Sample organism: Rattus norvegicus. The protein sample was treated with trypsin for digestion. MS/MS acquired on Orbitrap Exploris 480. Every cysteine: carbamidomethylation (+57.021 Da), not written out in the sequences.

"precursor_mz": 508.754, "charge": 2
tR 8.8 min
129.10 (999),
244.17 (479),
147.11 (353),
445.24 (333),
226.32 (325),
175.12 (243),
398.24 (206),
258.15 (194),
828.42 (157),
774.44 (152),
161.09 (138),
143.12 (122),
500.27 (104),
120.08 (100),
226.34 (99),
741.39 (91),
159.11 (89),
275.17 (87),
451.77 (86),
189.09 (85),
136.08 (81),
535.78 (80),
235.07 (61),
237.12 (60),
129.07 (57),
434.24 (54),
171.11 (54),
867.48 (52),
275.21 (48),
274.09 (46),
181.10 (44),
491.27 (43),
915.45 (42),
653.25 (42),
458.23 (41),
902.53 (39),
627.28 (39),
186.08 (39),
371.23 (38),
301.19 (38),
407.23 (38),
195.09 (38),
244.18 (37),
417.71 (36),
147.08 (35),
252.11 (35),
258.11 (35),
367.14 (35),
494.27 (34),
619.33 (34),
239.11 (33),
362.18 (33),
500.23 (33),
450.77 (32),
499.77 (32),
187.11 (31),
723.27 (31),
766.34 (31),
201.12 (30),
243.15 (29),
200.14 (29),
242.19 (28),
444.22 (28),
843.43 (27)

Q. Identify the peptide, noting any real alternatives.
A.
#1 TSSSQQPGPK: 0.99

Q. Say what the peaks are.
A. y1-18 at 129.10 | y1 at 147.11 | a2 at 161.09 | b2 at 189.09 | y2 at 244.17 | b3-18 at 258.11 | y3 at 301.19 | y4 at 398.24 | y9^2 at 458.23 | y7 at 741.39 | y8 at 828.42 | y9 at 915.45

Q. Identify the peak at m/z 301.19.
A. m/z 301.19 is y3: the last 3 residues (GPK), charge 1+.

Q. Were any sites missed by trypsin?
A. None were missed.

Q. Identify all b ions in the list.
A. b2.